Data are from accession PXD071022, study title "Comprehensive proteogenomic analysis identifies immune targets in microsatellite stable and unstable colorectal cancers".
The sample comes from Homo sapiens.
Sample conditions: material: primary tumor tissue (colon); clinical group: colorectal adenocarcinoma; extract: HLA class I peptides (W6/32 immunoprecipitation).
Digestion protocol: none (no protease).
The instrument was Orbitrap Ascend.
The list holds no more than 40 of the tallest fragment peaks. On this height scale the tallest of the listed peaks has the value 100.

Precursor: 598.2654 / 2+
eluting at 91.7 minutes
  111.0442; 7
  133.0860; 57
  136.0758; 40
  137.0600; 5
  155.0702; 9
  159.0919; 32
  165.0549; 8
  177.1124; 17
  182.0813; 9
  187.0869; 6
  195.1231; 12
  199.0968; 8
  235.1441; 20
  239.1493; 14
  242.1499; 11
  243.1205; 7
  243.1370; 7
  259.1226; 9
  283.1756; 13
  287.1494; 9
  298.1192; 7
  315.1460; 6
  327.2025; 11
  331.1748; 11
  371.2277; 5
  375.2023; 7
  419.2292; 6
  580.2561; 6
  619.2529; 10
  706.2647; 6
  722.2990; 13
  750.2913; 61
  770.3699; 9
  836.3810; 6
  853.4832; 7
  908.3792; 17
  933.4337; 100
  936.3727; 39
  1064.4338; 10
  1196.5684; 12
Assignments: 750.2913 b6, 936.3727 b7, 159.0919 imm W, 908.3792 y7, 722.2990 a6, 242.1499 y2-H2O, 1064.4338 b8, 619.2529 b5, 243.1370 y2-NH3
Possible sequences: {"MRDDTMWQL": "99%"}
Chemical formula: C50H78N14O16S2 | Calculated monoisotopic mass: 1194.5162 Da | Explained intensity: 31% | From protein: Pleckstrin homology domain-containing family A member 5 (PLEKHA5, Q9HAU0) | Protein positions: 495-503 | Residues the ladder does not order: M1-R2, D3-T5